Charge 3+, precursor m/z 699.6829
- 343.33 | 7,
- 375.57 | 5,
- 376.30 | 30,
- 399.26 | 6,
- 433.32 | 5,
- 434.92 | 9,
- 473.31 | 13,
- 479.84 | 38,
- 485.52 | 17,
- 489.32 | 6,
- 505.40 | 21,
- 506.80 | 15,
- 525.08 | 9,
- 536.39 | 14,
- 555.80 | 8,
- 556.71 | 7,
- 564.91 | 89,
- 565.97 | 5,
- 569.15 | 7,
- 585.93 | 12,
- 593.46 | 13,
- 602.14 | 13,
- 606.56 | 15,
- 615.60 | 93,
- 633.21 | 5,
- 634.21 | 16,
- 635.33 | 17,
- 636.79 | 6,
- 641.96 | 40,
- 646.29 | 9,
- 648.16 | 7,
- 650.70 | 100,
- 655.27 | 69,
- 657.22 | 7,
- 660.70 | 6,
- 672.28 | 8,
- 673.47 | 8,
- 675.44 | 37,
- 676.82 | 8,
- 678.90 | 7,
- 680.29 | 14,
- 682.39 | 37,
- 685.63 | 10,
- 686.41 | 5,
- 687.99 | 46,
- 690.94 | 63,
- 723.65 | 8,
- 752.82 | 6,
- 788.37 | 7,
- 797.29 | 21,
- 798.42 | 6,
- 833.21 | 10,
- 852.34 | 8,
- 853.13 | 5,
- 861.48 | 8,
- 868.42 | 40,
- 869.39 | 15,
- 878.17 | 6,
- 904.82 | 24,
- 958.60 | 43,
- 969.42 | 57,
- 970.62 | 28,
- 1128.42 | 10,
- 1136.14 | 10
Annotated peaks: b1 = 343.33; y1 = 376.30; b7^2+ = 485.52; y2 = 505.40; y7-H2O^2+ = 555.80; y7^2+ = 564.91; b3 = 569.15; y8^2+ = 615.60; y3 = 634.21; y9^2+ = 650.70; b4-H2O = 680.29; b5 = 797.29; b5 isotope = 798.42; b13-H2O^2+ = 852.34; b13^2+ = 861.48; b6 = 868.42; b6 isotope = 869.39; b7 = 969.42; b7 isotope = 970.62; y7 = 1128.42
Proposed sequence: (tmt)-LPEEVATPTT(ph)DEEK(tmt) [0.70] / (tmt)-LPEEVATPT(ph)TDEEK(tmt) [0.30]
Species: Homo sapiens | Neutral mass: 2096.027 Da

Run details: Sample source (organism): Homo sapiens. The peptides result from digestion with trypsin. Tandem mass spectra were obtained on Orbitrap Fusion Lumos by means of CID fragmentation. Expect fragment mass errors of up to 0.5 m/z.